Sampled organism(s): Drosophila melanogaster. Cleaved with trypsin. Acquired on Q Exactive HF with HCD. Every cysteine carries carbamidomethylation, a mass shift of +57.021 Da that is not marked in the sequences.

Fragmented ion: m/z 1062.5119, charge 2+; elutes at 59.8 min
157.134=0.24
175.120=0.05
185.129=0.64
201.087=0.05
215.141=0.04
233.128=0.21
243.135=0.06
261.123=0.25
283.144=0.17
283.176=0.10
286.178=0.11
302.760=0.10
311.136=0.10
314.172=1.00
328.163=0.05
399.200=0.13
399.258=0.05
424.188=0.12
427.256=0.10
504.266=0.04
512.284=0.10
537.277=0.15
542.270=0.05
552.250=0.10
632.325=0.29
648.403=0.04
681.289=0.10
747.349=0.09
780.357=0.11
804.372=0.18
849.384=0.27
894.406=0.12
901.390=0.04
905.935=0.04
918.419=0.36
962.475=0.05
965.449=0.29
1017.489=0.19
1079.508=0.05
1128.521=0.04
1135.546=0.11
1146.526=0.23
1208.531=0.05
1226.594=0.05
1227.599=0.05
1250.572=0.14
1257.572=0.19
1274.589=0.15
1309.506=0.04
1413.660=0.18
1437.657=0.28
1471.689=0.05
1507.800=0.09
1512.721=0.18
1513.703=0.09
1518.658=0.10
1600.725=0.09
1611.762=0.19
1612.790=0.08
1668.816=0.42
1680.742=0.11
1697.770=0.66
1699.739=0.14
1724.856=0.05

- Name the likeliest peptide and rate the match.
  1. LAELPYYQEVNGDGADELK (confident, 99%)

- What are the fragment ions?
  314.172 → b3
1697.770 → y15
185.129 → b2
918.419 → y9
632.325 → y6
1437.657 → y13
849.384 → y15++
261.123 → PY internal
157.134 → a2
1146.526 → y11
233.128 → PY-CO internal
1017.489 → y10
1257.572 → y12-NH3
804.372 → y8
1274.589 → y12
424.188 → PYY internal
1680.742 → y15-NH3
286.178 → a3
780.357 → PYYQEV internal
552.250 → PYYQ internal
681.289 → PYYQE internal
427.256 → b4
747.349 → y7
1600.725 → y14
243.135 → EL internal
399.258 → a4
201.087 → AE internal
1128.521 → y11-H2O
905.935 → y16++
901.390 → y9-NH3
504.266 → y4
215.141 → EL-CO internal

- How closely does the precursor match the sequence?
  Calculation gives m/z 1062.5102, hence an error of +1.6 ppm.